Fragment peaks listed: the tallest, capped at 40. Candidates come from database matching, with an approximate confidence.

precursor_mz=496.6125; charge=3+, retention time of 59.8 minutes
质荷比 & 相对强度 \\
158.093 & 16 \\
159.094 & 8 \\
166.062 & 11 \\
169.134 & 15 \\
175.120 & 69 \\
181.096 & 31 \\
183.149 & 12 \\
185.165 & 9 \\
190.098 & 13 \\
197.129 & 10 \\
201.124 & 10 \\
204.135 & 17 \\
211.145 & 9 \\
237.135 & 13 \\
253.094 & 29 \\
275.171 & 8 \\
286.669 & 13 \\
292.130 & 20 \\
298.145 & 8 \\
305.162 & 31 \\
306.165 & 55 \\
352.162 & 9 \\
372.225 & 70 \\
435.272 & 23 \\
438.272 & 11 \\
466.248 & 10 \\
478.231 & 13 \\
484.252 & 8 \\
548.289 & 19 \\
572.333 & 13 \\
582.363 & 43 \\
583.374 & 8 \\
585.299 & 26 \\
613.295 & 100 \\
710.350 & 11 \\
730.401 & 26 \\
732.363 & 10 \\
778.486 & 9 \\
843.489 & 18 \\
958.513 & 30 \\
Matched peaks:
204.135  y2
275.171  y3
298.145  b5-H2O^2
372.225  y4
438.272  y9^2
484.252  b4
582.363  y6
585.299  a5
613.295  b5
710.350  b6
778.486  y8
Putative peptide: REPTEPPVPLPAGK [firm, 99%]
Modified residues: none
Precursor mass error: +0.9 ppm
Matched intensity: 36%
Cleavages seen: 7 of 13
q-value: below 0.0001
Measured neutral mass: 1486.816 Da
Order not shown by the fragments: R1-T4, P7-V8, P9-L10, G13-K14
Likely also present: YQVHDISAHFIR, charge 3, m/z 495.92; its peaks: y1 175.120, b2 292.130, y3 435.272, y4 572.333, y6 730.401, y7 843.489, y8 958.513

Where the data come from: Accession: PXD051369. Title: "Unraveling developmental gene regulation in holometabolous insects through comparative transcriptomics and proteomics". Derived from Bombyx mori. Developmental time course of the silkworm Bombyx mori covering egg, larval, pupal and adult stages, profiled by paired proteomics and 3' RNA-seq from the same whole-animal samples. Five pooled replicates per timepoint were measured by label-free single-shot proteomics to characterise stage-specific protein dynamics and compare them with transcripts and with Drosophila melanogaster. The sample: material: whole animal; time: pupa, day 3 post-pupation; stage: pupa. Peptides were generated by digestion with trypsin. MS instrument: Orbitrap Exploris 480 | fragmentation: HCD.